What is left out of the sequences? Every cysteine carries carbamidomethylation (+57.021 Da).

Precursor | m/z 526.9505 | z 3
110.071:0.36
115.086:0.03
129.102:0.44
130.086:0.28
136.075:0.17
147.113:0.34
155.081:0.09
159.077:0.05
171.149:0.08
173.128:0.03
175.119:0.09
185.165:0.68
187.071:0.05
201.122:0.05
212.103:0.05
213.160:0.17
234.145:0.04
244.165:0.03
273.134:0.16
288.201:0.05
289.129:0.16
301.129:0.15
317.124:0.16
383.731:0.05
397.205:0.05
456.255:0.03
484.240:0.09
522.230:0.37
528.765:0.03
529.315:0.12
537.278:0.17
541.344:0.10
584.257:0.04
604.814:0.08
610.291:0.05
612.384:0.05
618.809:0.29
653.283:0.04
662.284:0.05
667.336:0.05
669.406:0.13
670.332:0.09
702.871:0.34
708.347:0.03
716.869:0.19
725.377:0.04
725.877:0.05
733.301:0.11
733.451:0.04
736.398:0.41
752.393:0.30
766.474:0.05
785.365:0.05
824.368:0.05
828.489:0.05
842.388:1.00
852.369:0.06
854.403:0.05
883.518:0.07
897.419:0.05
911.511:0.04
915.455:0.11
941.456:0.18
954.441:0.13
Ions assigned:
129.10	y1-H2O
130.09	y1-NH3
136.08	Y immonium
147.11	y1
522.23	b4
528.77	b9-NH3(2+)
529.32	y9(2+)
537.28	b9(2+)
610.29	b10-NH3(2+)
618.81	b10(2+)
667.34	b11(2+)
716.87	b12(2+)
Peptide: YRSDPNLARYPVK
Estimated confidence: 90%
Precursor mass error: -1.1 ppm
Matched intensity: 28%
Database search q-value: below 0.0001
Stretches of unproven order: Y1-D4, P5-R9
Probably mixed in: LVGDSVSYSK, 2+, precursor 527.77. Ions: b2 213.16, y2 234.15, y3 397.21, y4 484.24, y7 785.37, y8 842.39, y9 941.46

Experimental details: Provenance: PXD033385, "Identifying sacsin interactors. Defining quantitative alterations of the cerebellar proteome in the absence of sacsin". The study covers Homo sapiens and Mus musculus. Sample details: strain: C57BL/6; material: cerebellum; genotype: wild type; extract: whole tissue lysate (8 M urea); method: Orbitrap Exploris 480. The peptides result from digestion with trypsin. The data were collected using HCD fragmentation.